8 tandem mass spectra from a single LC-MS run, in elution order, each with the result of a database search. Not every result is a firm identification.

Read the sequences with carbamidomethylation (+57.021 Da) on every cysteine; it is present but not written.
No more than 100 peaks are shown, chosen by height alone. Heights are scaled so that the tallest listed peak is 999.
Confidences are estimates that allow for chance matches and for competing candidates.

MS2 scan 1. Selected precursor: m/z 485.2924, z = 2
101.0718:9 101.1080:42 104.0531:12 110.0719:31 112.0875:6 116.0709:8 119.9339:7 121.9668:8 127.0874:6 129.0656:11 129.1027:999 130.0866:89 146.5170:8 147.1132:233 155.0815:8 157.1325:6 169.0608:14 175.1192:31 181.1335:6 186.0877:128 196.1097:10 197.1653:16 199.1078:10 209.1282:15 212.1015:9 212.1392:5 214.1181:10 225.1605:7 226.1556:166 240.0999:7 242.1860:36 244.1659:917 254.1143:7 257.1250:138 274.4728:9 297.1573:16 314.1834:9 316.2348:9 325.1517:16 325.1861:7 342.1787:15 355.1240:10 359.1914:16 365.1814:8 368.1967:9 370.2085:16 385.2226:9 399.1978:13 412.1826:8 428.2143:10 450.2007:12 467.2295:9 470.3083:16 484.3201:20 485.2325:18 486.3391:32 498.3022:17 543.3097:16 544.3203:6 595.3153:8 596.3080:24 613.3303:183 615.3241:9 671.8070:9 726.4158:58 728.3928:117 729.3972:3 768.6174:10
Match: IKGQALDPK
Probability: 0.99
Elemental formula: C43H76N12O13 | Error: +4.9 ppm | Measured neutral mass: 968.570 Da
Annotation: y(1) 147.1132 | y(2) 244.1659 | y(3) 359.1914 | y(5) 543.3097 | y(7) 728.3928 | b(2) 242.1860 | b(5) 498.3022 | b(7) 726.4158 | y(1)-H2O 129.1027 | y(1)-NH3 130.0866 | y(2)-H2O 226.1556 | b(2)-NH3 225.1605 | a(5) 470.3083 | internal GQ 186.0877 | internal GQA 257.1250 | internal KGQ 314.1834 | internal GQAL 370.2085 | internal QALD 428.2143 | imm. Q 101.0718 | imm. K 101.1080 | y(7) isotope 729.3972

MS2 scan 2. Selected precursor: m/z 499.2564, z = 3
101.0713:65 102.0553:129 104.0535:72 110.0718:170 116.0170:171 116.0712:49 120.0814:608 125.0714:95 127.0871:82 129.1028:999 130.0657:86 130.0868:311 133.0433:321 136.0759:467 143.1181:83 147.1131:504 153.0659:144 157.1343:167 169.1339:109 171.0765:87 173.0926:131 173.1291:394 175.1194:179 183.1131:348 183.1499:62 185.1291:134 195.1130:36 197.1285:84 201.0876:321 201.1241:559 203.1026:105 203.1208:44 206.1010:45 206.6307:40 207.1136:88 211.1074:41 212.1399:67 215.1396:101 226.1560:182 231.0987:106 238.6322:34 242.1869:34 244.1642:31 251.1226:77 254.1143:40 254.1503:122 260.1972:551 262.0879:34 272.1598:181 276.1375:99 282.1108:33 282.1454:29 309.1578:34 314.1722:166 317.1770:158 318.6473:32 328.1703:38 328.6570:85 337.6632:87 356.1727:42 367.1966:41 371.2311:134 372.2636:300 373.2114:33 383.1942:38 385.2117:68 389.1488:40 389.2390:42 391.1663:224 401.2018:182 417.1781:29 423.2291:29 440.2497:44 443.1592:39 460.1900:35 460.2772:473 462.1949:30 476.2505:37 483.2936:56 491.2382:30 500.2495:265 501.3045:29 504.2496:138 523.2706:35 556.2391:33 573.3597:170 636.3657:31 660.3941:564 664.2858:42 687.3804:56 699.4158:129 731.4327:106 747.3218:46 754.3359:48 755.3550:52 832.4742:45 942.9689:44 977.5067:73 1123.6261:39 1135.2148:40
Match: M[Oxidation]KDLCTASLAELK
Probability: 0.99
Elemental formula: C62H110N16O22S2 | Error: +3.5 ppm | Measured neutral mass: 1494.747 Da
Annotation: y(1) 147.1131 | y(2) 260.1972 | y(3) 389.2390 | y(4) 460.2772 | y(5) 573.3597 | y(6) 660.3941 | y(7) 731.4327 | y(8) 832.4742 | b(2) 276.1375 | b(3) 391.1663 | b(4) 504.2496 | b(5) 664.2858 | b(8) 2+ 462.1949 | y(1)-H2O 129.1028 | y(1)-NH3 130.0868 | y(2)-H2O 242.1869 | y(3)-H2O 371.2311 | b(2)-CH4SO 212.1399 | b(4)-CH4SO 440.2497 | b(6)-H2O 747.3218 | internal ASL-H2O 254.1503 | internal ASL 272.1598 | internal LAE 314.1722 | internal TASL 373.2114 | internal DLC 389.1488 | internal SLAE 401.2018 | imm. E 102.0553 | imm. M 104.0535 | imm. C(cam) 133.0433

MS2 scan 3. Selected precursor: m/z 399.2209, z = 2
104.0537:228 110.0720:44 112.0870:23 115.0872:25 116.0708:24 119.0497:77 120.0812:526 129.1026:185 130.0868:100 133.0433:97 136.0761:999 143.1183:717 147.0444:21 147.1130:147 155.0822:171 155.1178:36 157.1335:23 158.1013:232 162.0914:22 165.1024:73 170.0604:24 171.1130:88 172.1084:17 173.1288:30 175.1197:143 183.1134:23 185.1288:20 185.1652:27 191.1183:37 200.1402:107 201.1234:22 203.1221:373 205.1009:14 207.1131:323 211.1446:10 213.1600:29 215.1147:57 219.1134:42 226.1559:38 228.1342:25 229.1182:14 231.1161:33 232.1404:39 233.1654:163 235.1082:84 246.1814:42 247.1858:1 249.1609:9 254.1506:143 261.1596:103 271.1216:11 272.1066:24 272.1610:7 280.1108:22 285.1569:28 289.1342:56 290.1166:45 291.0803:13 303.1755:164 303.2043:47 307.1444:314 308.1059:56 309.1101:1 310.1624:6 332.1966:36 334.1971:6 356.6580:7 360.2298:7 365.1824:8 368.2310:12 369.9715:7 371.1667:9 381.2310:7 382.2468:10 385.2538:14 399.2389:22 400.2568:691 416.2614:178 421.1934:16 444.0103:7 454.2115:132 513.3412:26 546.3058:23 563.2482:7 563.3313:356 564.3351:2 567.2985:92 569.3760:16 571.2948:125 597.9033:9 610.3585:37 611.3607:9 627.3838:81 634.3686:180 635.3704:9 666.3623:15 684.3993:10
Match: YAFLAGR
Probability: 0.99
Elemental formula: C38H56N10O9 | Error: +5.1 ppm | Measured neutral mass: 796.427 Da
Annotation: y(1) 175.1197 | y(2) 232.1404 | y(3) 303.1755 | y(4) 416.2614 | y(5) 563.3313 | y(6) 634.3686 | b(2) 235.1082 | y(2)-NH3 215.1147 | y(5)-NH3 546.3058 | a(2) 207.1131 | internal AFL 332.1966 | imm. R-NH3 112.0870 | imm. F 120.0812 | imm. Y 136.0761 | y(5) isotope 564.3351 | y(6) isotope 635.3704
Further peaks fit a co-eluting peptide: GINIPGVK [z=2] - y(1) 147.1130 | b(2) 171.1130 | y(2) 246.1814 | b(3) 285.1569 | y(3) 303.2043 | y(4) 400.2568 | y(5) 513.3412 | y(6) 627.3838

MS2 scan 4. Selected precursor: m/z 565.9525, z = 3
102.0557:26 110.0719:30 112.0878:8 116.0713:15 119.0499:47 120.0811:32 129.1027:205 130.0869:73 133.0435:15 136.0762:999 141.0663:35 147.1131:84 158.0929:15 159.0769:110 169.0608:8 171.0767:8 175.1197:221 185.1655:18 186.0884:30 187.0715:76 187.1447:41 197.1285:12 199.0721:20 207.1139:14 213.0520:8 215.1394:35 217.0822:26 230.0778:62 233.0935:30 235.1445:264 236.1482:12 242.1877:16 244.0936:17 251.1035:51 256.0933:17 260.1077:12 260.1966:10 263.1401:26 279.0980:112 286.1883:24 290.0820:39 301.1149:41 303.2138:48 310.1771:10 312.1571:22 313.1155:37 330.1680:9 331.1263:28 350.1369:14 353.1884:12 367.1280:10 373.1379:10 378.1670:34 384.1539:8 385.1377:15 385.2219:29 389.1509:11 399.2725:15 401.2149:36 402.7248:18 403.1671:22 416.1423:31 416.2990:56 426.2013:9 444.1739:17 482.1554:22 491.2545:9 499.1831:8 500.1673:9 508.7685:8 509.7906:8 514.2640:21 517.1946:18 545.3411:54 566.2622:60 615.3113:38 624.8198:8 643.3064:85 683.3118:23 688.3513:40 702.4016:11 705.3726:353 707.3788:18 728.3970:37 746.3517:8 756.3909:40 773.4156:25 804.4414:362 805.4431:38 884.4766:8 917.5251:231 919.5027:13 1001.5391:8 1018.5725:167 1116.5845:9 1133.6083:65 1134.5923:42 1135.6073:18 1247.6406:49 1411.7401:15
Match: VYDANDTLVCELKR
Probability: 0.99
Elemental formula: C72H118N20O25S | Error: +3.5 ppm | Measured neutral mass: 1694.836 Da
Annotation: y(1) 175.1197 | y(2) 303.2138 | y(3) 416.2990 | y(4) 545.3411 | y(5) 705.3726 | y(5) 2+ 353.1884 | y(6) 804.4414 | y(6) 2+ 402.7248 | y(7) 917.5251 | y(8) 1018.5725 | y(8) 2+ 509.7906 | y(9) 1133.6083 | y(10) 1247.6406 | b(2) 263.1401 | b(3) 378.1670 | y(1)-NH3 158.0929 | y(2)-NH3 286.1883 | y(3)-NH3 399.2725 | y(5)-NH3 688.3513 | y(8)-NH3 1001.5391 | y(9)-NH3 1116.5845 | a(2) 235.1445 | internal DA-CO 159.0769 | internal AN 186.0884 | internal DA 187.0715 | internal TL-CO 187.1447 | internal TL-H2O 197.1285 | internal DT-H2O 199.0721 | internal TL 215.1394 | internal DT 217.0822 | internal ND 230.0778 | internal LK 242.1877 | internal YD-CO 251.1035 | internal VC 260.1077 | internal YD 279.0980 | internal CE 290.0820 | internal DAN 301.1149 | internal DTL-H2O 312.1571 | internal NDT-H2O 313.1155 | internal DTL 330.1680 | internal NDT 331.1263 | internal YDA 350.1369 | internal VCE 389.1509 | internal CEL 403.1671 | internal DAND 416.1423 | imm. E 102.0557 | imm. R-NH3 112.0878 | imm. C(cam) 133.0435 | imm. Y 136.0762 | a(2) isotope 236.1482 | y(6) isotope 805.4431

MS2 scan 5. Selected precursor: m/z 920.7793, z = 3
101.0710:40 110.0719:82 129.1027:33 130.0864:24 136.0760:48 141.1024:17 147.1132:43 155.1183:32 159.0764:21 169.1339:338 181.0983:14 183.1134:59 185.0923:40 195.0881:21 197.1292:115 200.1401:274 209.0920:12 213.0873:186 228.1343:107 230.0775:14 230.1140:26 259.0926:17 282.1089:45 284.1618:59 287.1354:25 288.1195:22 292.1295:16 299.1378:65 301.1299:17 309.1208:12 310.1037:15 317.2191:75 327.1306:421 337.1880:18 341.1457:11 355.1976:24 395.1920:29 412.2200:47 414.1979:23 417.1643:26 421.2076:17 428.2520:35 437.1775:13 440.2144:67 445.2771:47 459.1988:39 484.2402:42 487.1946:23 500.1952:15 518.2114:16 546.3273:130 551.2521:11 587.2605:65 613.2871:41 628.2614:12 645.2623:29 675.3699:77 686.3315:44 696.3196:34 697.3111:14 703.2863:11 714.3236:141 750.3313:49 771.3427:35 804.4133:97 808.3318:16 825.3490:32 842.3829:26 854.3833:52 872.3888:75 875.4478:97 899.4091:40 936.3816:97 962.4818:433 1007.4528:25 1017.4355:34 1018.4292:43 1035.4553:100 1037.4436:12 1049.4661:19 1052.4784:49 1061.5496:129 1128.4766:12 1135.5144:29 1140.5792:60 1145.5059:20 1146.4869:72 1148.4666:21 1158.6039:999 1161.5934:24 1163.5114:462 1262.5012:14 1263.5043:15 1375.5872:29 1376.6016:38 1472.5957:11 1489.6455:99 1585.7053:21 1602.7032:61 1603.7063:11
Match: NLGEYHGTYQPDNIPVSAEETQGLK
Probability: 0.99
Elemental formula: C120H182N32O43 | Error: +4.4 ppm | Measured neutral mass: 2759.316 Da
Annotation: y(1) 147.1132 | y(3) 317.2191 | y(4) 445.2771 | y(5) 546.3273 | y(6) 675.3699 | y(7) 804.4133 | y(8) 875.4478 | y(9) 962.4818 | y(10) 1061.5496 | y(11) 1158.6039 | b(2) 228.1343 | b(4) 414.1979 | b(6) 714.3236 | b(7) 771.3427 | b(8) 872.3888 | b(9) 1035.4553 | b(10) 1163.5114 | b(12) 1375.5872 | b(13) 1489.6455 | b(14) 1602.7032 | y(1)-H2O 129.1027 | y(1)-NH3 130.0864 | y(4)-NH3 428.2520 | y(11)-H2O 1140.5792 | b(6)-H2O 696.3196 | b(8)-H2O 854.3833 | b(9)-H2O 1017.4355 | b(9)-NH3 1018.4292 | b(10)-H2O 1145.5059 | b(10)-NH3 1146.4869 | b(13)-NH3 1472.5957 | b(14)-NH3 1585.7053 | a(2) 200.1401 | a(6) 686.3315 | a(10) 1135.5144 | internal GT 159.0764 | internal PV-CO 169.1339 | internal PD-CO 185.0923 | internal HG 195.0881 | internal PV 197.1292 | internal PD 213.0873 | internal DN 230.0775 | internal TQ 230.1140 | internal EE 259.0926 | internal PVS 284.1618 | internal TQG 287.1354 | internal SAE 288.1195 | internal YQ 292.1295 | internal YH 301.1299 | internal PDN 327.1306 | internal QPD 341.1457 | internal PVSA 355.1976 | internal SAEE 417.1643 | internal PDNI 440.2144 | internal YHGT 459.1988 | internal PVSAE 484.2402 | internal GEYH 487.1946 | internal PVSAEE 613.2871 | imm. Q 101.0710 | imm. H 110.0719 | imm. Y 136.0760 | b(12) isotope 1376.6016 | b(14) isotope 1603.7063

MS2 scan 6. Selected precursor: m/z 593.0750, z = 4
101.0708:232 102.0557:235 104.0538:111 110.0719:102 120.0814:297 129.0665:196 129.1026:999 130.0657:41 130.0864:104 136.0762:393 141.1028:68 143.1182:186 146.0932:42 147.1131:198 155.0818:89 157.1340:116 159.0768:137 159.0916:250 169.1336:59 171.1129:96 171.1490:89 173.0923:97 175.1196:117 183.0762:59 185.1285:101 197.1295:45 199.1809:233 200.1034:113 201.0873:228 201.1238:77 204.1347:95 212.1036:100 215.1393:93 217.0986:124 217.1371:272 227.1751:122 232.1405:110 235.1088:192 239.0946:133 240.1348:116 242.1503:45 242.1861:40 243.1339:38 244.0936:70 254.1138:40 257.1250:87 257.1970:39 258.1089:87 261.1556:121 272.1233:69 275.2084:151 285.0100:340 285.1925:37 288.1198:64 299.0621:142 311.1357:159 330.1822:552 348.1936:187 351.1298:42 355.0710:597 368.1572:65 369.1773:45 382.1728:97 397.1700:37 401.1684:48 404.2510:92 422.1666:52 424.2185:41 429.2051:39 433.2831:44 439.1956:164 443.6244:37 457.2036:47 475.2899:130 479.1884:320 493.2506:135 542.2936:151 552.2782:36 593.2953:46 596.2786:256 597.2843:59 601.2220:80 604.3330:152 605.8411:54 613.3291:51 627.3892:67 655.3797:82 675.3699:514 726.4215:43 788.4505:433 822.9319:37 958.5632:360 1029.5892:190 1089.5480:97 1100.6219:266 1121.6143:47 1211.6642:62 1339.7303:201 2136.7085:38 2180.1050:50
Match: IKQDGIASAEQQAAGIIAEAEKK
Probability: 0.99
Elemental formula: C101H173N29O36 | Error: +4.7 ppm | Measured neutral mass: 2368.271 Da
Annotation: y(1) 147.1131 | y(2) 275.2084 | y(3) 404.2510 | y(4) 475.2899 | y(5) 604.3330 | y(6) 675.3699 | y(7) 788.4505 | y(9) 958.5632 | y(10) 1029.5892 | y(11) 1100.6219 | b(2) 242.1861 | b(5) 542.2936 | b(6) 655.3797 | b(7) 726.4215 | y(1)-H2O 129.1026 | y(1)-NH3 130.0864 | y(2)-H2O 257.1970 | y(12)-NH3 1211.6642 | y(12)-H2O 2+ 605.8411 | y(13)-NH3 1339.7303 | internal AAG 200.1034 | internal GIA 242.1503 | internal AEA-H2O 254.1138 | internal AEA 272.1233 | internal SAE 288.1198 | internal AEAE 401.1684 | internal AEQQ 457.2036 | imm. Q 101.0708 | imm. E 102.0557

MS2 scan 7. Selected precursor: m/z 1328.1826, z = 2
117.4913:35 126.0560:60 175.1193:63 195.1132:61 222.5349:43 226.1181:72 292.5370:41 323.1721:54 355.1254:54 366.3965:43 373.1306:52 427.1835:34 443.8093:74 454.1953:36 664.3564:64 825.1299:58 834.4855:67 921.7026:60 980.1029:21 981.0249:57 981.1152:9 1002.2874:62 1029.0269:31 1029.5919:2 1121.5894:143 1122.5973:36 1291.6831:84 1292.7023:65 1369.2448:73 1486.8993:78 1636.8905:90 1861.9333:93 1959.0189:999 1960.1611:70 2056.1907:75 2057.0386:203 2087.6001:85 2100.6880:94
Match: QEDVQPPPQMITGIGTEYINGVIR
Probability: 0.90
Elemental formula: C116H187N31O38S | Error: +5.0 ppm | Measured neutral mass: 2654.351 Da
Annotation: y(1) 175.1193 | y(7) 834.4855 | y(10) 1121.5894 | y(12) 1291.6831 | y(15) 1636.8905 | y(18) 1959.0189 | b(3) 373.1306 | b(3)-H2O 355.1254 | b(4)-H2O 454.1953 | internal PP 195.1132 | internal QP 226.1181 | internal QPP 323.1721 | y(10) isotope 1122.5973

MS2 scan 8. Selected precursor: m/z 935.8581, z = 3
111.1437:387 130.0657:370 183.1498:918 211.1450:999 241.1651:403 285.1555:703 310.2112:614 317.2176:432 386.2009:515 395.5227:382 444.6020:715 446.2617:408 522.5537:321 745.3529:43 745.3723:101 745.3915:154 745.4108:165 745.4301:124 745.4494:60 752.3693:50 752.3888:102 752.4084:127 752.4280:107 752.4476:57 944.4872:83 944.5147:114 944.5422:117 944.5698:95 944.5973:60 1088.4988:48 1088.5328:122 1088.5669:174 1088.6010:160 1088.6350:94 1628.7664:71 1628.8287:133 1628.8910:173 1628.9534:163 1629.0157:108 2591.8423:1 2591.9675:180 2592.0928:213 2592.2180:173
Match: NGLTPIVLDVDPLTGLVTLEAVEEGIK
Probability: 0.60
Alternative assignments: other [0.40]
Measured neutral mass: 2804.552 Da
Annotation: y(3) 317.2176 | y(4) 446.2617 | y(7) 745.4108 | y(10) 1088.5669 | b(3) 285.1555 | b(4) 386.2009 | internal PIV 310.2112

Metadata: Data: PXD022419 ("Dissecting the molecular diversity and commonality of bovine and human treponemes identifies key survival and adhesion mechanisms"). Cleavage enzyme: trypsin. Recorded on Q Exactive.